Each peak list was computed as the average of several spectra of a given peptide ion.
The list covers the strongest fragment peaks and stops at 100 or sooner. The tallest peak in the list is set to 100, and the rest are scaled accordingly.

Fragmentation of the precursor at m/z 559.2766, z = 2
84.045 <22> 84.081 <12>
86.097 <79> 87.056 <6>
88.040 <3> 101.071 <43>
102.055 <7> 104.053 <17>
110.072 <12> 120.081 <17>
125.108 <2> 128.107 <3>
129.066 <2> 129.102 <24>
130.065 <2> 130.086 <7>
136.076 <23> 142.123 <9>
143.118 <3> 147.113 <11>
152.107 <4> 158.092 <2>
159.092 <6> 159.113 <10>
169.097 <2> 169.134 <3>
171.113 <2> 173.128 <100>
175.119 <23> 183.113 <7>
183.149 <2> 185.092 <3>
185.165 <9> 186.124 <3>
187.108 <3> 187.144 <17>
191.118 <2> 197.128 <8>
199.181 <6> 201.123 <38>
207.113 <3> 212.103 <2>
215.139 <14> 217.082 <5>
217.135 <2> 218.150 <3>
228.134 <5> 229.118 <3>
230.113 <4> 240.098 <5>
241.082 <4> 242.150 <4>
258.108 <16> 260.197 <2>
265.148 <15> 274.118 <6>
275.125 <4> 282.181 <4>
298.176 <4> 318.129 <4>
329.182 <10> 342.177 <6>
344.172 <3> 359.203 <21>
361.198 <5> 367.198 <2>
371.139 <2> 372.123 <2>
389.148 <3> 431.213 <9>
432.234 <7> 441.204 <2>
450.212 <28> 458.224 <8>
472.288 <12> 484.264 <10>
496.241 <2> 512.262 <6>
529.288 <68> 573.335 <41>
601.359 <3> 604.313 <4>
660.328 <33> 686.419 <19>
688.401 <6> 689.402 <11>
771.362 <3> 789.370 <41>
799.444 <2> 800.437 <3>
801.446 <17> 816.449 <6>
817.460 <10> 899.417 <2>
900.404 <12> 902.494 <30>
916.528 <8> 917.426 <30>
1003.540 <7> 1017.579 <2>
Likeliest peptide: SLQEMPAWR
Match confidence: 99%
Chemical formula: C49H76N14O14S; Calculated mass: 1116.5386 Da; Intensity explained: 56%; Cleavages seen: 7 of 8
Assignments: E-H2O immonium (84.045) | L/I immonium (86.097) | Q immonium (101.071) | E immonium (102.055) | M immonium (104.053) | y1-NH3 (158.092) | W immonium (159.092) | int(PA) (169.097) | a2 (173.128) | y1 (175.119) | b2-H2O (183.113) | b2 (201.123) | int(QE-CO) (230.113) | int(QE-H2O) (240.098) | int(LQ) (242.150) | int(QE) (258.108) | y4^2 (265.148) | b3 (329.182) | y2-NH3 (344.172) | y2 (361.198) | int(QEM-H2O) (371.139) | int(QEM) (389.148) | y3 (432.234) | y7-H2O^2 (450.212) | b4 (458.224) | y4-NH3 (512.262) | y4 (529.288) | y5 (660.328) | y6-H2O (771.362) | y6 (789.370) | y7-H2O (899.417) | y7-NH3 (900.404) | y7 (917.426)

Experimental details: Species: Escherichia coli. Fragmented using HCD.